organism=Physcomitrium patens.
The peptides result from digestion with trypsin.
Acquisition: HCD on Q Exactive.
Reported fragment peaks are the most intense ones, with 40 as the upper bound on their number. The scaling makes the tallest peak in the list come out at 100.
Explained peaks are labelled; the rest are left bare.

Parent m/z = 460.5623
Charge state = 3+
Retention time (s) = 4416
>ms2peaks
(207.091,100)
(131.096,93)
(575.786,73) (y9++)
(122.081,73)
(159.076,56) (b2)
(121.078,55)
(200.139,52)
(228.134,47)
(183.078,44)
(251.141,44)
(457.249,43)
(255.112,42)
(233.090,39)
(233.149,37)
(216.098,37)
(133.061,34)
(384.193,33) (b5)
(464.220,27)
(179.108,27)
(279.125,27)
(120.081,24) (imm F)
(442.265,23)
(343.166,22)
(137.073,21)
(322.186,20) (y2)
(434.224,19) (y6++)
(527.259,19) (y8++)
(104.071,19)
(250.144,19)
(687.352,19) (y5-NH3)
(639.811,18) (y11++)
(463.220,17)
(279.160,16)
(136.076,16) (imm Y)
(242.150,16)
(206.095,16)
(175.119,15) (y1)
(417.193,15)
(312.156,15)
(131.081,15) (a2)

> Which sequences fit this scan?
TGAPGEYRPEFR
ID confidence: 0.99
Other candidates: none found

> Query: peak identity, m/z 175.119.
What appears at m/z 175.119 is y1, namely the last residue (R), charge 1+.

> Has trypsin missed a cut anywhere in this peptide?
None.

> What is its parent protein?
Plectin/eS10 N-terminal domain-containing protein (LOC112287691, A9SDE8), residues 142 to 153.